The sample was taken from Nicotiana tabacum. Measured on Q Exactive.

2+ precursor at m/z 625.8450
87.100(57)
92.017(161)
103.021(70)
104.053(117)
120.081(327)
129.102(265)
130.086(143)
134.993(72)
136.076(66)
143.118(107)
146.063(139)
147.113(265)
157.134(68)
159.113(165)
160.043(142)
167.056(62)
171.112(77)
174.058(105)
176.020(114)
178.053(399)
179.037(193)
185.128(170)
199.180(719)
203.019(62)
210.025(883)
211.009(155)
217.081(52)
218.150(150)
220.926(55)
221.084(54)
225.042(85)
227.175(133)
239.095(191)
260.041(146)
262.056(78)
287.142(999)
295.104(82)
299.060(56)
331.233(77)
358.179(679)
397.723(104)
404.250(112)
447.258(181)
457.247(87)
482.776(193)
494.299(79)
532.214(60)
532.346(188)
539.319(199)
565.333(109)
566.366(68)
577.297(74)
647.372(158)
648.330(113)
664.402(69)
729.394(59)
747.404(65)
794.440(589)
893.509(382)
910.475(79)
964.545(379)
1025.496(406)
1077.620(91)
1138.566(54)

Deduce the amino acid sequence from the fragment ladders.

The 2+ precursor ion, m/z 625.8450, has neutral mass 1249.675 Da.

We read the y series from the C-terminus, starting from water plus a proton (19.018):
y1 147.113: +128.095 = K
y2 218.150: +71.037 = A
y4 404.250: +186.100 = a gap, perhaps S + V
y5 532.346: +128.096 = K
y6 647.372: +115.026 = D
y7 794.440: +147.068 = F
y8 893.509: +99.069 = V
y9 964.545: +71.036 = A
y10 1077.620: +113.075 = L/I
Subtracting the last y ion from MH+: 173.06 = M with the terminal +42.01

The b ladder begins at 1.007 (a proton) and is read from the N-terminus:
b1 174.058: +173.051 = M with the terminal +42.01
b2 287.142: +113.084 = L/I
b3 358.179: +71.037 = A
b4 457.247: +99.068 = V

Reading, N- to C-terminus: [Acetyl]-MLAVFDK[186.100]AK (unresolved stretches are given as masses). I and L are not distinguished.

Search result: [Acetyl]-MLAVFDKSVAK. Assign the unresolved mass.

The gap of 186.100 is SV, calculated 186.100.
Calculated mass 1249.674 Da; observed 1249.675 Da.

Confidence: 0.99
Labelled peaks: 147.113 -> y1; 218.150 -> y2; 404.250 -> y4; 532.346 -> y5; 647.372 -> y6; 794.440 -> y7; 397.723 -> y7++; 893.509 -> y8; 447.258 -> y8++; 964.545 -> y9; 482.776 -> y9++; 1077.620 -> y10; 539.319 -> y10++; 174.058 -> b1; 287.142 -> b2; 358.179 -> b3; 457.247 -> b4; 129.102 -> y1-H2O; 130.086 -> y1-NH3; 146.063 -> a1; 143.118 -> int. AV-CO; 157.134 -> int. LA-CO; 171.112 -> int. AV; 185.128 -> int. LA; 104.053 -> M immonium; 120.081 -> F immonium